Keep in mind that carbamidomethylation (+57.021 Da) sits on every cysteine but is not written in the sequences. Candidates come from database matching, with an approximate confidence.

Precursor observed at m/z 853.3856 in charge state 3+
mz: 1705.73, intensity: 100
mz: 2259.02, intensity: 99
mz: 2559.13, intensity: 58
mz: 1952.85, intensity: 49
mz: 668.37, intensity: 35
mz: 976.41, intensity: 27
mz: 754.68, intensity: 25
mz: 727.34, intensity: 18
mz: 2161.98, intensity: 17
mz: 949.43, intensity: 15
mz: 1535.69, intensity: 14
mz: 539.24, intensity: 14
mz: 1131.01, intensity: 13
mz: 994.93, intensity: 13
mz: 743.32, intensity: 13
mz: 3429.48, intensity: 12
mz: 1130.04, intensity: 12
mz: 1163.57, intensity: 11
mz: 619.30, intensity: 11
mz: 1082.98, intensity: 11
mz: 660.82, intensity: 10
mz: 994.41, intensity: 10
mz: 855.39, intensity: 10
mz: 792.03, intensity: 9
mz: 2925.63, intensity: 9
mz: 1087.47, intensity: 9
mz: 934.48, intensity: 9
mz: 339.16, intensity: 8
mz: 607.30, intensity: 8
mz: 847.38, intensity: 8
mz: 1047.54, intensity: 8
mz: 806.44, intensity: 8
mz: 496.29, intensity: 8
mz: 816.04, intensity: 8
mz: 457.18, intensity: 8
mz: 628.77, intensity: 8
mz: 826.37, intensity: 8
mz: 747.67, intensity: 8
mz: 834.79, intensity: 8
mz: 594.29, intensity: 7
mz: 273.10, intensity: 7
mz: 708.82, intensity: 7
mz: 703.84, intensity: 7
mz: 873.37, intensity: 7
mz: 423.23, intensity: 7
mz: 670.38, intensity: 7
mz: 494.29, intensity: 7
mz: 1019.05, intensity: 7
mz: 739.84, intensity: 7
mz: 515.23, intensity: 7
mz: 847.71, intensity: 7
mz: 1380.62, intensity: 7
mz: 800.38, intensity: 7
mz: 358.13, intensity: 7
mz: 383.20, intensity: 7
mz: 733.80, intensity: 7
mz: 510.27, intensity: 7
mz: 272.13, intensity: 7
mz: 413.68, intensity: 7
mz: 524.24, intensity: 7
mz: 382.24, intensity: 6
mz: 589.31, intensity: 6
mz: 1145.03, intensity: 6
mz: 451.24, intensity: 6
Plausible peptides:
- GGAGGPPIGDEDEGGEASAEHPAVEPR | good
Molecular formula: C105H160N32O43
Monoisotopic mass: 2557.1317 Da
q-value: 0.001
Source protein: Protein phosphatase 1 regulatory subunit 12C (Ppp1r12c, Q3UMT1)
Location: 370-396
Organism: Mus musculus
Precursor neutral mass: 2557.135 Da
Peptide ends: one end was not made by the enzyme
Assigned peaks: {"668.37": "y6", "934.48": "y8", "1163.57": "y11", "703.84": "y14^2+", "1535.69": "y15", "976.41": "y19^2+", "2161.98": "y21", "2259.02": "y22", "994.41": "b22^2+", "383.20": "y3-H2O", "589.31": "b8-H2O", "847.38": "precursor-H2O^3+", "847.71": "precursor-NH3^3+"}

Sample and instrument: Sample species: Mus musculus. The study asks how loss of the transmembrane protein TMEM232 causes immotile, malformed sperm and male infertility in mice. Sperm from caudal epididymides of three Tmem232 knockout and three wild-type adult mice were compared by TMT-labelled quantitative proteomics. Experimental condition: material: sperm from caudal epididymis; time: 8 weeks old; multiplexed genotypes: Tmem232 knockout and wild type. Peptides were generated by digestion with trypsin. Acquired on timsTOF Pro. The peak lists were processed by MaxQuant, which moves fragments of known charge to their 1+ m/z.